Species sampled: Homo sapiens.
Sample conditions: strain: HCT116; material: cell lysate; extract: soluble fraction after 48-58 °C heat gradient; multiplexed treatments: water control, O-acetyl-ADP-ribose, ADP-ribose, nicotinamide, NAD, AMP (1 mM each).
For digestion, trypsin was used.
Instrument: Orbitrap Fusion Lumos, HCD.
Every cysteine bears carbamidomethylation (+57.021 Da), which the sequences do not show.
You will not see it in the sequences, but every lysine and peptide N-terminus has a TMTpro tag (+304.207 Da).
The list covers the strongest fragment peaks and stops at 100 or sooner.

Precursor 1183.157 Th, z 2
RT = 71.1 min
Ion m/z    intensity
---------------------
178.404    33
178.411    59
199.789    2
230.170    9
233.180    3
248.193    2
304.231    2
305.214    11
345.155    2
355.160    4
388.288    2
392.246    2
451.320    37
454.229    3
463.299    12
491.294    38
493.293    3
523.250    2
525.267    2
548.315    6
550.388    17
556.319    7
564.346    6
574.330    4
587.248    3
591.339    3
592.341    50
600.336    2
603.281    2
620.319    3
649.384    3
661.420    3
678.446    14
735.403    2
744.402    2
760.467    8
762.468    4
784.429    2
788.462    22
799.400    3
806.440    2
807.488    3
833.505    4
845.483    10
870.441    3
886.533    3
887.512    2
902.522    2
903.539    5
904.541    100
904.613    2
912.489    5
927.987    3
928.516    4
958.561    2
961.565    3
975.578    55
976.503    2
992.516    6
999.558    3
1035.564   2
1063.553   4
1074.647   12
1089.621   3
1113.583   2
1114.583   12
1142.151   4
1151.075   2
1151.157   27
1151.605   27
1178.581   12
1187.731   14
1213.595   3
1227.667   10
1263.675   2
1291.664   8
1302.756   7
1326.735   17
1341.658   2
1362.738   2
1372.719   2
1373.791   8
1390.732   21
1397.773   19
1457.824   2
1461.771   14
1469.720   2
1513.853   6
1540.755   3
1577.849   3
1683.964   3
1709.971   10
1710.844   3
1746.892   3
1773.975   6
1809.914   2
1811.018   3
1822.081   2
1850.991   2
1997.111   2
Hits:
1) WTPVGM[+15.9949]ADLVAPEQVK, confident, 99%
Mods: oxidation on M6; Molecular formula: C95[13C]14H175N21[15N]4O30S; Calculated mass: 2364.3008 Da; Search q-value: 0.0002; Protein match: Cyclin-G-associated kinase (GAK, O14976)
Peaks accounted for: intact tag 305.214; int PEQ 355.160; y1 451.320; int PEQV 454.229; a1 463.299; b1 491.294; y2 550.388; a2 564.346; b2-H2O 574.330; int PVGM[+15.9949]AD 587.248; b2 592.341; y3-NH3 661.420; y3 678.446; a4 760.467; b4 788.462; y4 807.488; b5 845.483; y5-H2O 886.533; y5-NH3 887.512; y5 904.541; b6-CH4SO 928.516; y6 975.578; b6 992.516; b7-CH4SO 999.558; a7 1035.564; b7 1063.553; y7 1074.647; b8-CH4SO 1114.583; precursor-CH4SO^2 1151.157; b8 1178.581; y8 1187.731; b9-CH4SO 1227.667; a9 1263.675; b9 1291.664; y9 1302.756; b10-CH4SO 1326.735; a10 1362.738; b10-H2O 1372.719; y10 1373.791; b10 1390.732; b11-CH4SO 1397.773; b11 1461.771; y12-CH4SO 1513.853; y12 1577.849; y14-CH4SO 1709.971; y14 1773.975; y15-CH4SO 1811.018; b15-CH4SO 1850.991